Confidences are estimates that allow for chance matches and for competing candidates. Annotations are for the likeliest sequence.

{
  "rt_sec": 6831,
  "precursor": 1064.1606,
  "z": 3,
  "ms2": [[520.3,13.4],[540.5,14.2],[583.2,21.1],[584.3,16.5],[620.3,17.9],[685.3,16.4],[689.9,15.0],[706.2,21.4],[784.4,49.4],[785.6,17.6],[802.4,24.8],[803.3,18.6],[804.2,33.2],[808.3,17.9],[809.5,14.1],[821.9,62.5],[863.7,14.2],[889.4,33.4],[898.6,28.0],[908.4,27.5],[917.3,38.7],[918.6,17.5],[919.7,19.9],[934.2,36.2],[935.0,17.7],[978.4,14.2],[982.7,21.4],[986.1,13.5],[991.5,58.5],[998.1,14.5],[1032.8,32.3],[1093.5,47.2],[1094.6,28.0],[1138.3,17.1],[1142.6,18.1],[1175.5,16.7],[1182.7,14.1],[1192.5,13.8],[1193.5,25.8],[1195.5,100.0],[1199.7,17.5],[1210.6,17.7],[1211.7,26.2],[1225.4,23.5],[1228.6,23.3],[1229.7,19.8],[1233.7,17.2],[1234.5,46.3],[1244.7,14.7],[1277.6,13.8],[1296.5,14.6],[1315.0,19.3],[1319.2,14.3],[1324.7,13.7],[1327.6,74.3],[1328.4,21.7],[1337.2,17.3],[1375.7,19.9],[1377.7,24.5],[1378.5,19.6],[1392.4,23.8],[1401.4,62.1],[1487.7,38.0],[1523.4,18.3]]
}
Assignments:
mz,ion
520.3,y5
706.2,y6
908.4,y8
1093.5,y10
1192.5,y11
1377.7,y13
802.4,b9
1228.6,b13
821.9,b17++
1175.5,y11-NH3
685.3,b8-H2O
784.4,b9-H2O
1210.6,b13-H2O
898.6,b19-H2O++
785.6,b9-H2O 13C
1094.6,y10 13C
1229.7,b13 13C
Candidates:
1) VTDSAAGTVDPTILDNATAGQVGQTTWEGDAE [90%]
Modified residues: none | Molecular formula: C133H208N36O55 | Precursor error: +0.4 ppm | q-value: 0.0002 | Protein: Small ribosomal subunit protein uS2B (rps002, Q9P546) | Protein positions: 244-275 | Observed mass: 3189.460 Da

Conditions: The sample under study is from Schizosaccharomyces pombe OY26. Sample conditions: strain: oy26; material: whole cell lysate; extract: in-gel digest with GluC. Digestion of the proteins employed Glu-C. Note that the data were acquired on LTQ Orbitrap Elite with CID fragmentation. Fragment masses are of low resolution, good to about 0.5 m/z.